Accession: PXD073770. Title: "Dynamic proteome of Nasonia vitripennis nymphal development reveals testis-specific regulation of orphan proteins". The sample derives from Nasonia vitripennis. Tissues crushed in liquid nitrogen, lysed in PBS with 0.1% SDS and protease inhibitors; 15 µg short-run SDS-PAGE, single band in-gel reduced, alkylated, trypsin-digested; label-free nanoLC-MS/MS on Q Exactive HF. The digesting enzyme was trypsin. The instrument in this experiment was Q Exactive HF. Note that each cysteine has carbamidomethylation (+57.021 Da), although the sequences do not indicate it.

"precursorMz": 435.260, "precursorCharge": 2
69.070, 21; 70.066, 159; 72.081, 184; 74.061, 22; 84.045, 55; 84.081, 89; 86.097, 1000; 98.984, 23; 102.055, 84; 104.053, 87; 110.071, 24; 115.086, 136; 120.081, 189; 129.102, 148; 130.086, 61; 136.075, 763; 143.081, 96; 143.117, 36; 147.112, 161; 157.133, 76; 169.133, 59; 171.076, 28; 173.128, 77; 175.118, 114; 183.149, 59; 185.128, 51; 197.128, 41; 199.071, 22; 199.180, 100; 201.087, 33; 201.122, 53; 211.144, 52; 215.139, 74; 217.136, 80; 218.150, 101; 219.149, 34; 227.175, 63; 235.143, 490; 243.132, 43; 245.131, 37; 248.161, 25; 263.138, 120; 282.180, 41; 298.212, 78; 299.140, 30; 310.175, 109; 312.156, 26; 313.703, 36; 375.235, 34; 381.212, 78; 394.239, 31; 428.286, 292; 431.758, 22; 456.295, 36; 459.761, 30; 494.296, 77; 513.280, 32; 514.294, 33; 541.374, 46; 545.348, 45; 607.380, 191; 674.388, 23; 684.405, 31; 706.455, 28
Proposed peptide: YVLLAYK (prob. 99%)
Calculated monoisotopic mass: 868.5058 Da; Matched intensity: 59%; Cleavages seen: 5 of 6; Order not fixed by the main ion series: Y1-V2
What each peak is: 86.097 imm L/I | 136.075 imm Y | 235.143 a2 | 607.380 y5 | 72.081 imm V | 147.112 y1 | 129.102 y1-H2O | 263.138 b2 | 310.175 y2 | 199.180 int. LL-CO | 84.081 imm K-NH3 | 381.212 y3 | 298.212 int. LLA | 494.296 y4 | 157.133 int. LA-CO | 227.175 int. LL | 130.086 y1-NH3 | 185.128 int. LA | 245.131 b2-H2O